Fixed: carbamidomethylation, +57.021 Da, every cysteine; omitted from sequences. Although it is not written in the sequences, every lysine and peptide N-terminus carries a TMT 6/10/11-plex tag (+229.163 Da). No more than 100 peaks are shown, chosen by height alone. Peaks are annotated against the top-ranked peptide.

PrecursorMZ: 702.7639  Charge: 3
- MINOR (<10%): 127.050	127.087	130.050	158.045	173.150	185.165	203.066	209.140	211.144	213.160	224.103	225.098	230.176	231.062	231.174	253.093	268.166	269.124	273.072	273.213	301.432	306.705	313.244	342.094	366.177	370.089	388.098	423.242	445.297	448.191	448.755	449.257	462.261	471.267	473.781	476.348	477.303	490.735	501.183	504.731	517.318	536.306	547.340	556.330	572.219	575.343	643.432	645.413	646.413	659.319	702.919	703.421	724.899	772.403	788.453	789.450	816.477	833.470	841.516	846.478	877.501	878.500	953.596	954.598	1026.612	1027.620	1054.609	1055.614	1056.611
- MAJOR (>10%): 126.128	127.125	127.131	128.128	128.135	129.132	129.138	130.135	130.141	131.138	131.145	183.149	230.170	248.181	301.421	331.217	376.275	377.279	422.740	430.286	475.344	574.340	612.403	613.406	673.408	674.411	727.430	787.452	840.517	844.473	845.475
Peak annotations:
376.28	y1
475.34	y2
612.40	y3
306.71	y3²⁺
727.43	y4
840.52	y5
953.60	y6
477.30	y6²⁺
331.22	b1
430.29	b2
517.32	b3
574.34	b4
673.41	b5
787.45	b6
844.47	b7
1054.61	b9
816.48	b14²⁺
556.33	b4-H2O
645.41	a5
1026.61	a9
183.15	PL-CO internal
185.17	LV-CO internal
211.14	PL internal
213.16	LV internal
225.10	DH-CO internal
253.09	DH internal
268.17	GPL internal
269.12	NGP internal
366.18	LDH internal
230.17	tag ion
126.13	tag reporter
127.13	tag reporter
127.13	tag reporter
128.13	tag reporter
128.14	tag reporter
129.13	tag reporter
129.14	tag reporter
130.14	tag reporter
130.14	tag reporter
131.14	tag reporter
131.15	tag reporter
231.17	tag ion 13C
377.28	y1 13C
476.35	y2 13C
575.34	b4 13C
613.41	y3 13C
646.41	a5 13C
674.41	b5 13C
788.45	b6 13C
789.45	b6 13C2
841.52	y5 13C
845.48	b7 13C
846.48	b7 13C2
954.60	y6 13C
1055.61	b9 13C
1056.61	b9 13C2
Candidate peptides:
1. TVSGVNGPLVILDHVK 99%
Modifications: only the fixed ones
Molecular formula: C90[13C]8H166N22[15N]2O26
Monoisotopic mass: 2105.2614 Da
Mass error: +4.0 ppm
Explained intensity: 80%
Backbone bonds with an ion: 14 of 15
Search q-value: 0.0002
From protein: V-type proton ATPase subunit B, brain isoform (Atp6v1b2, P62814)
Species: Mus musculus
Precursor neutral mass: 2105.270 Da

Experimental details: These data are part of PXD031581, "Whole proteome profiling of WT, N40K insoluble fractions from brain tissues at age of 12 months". Sample organism: Mus musculus. The sample: run type: fraction series; material: hippocampus; time: 12 months of age; extract: RIPA-insoluble fraction (8 M urea, 2% SDS); tmt mix: wild type and N40K transgenic; fraction: 25. The protease used was trypsin. MS2 spectra: HCD, acquired on Q Exactive HF.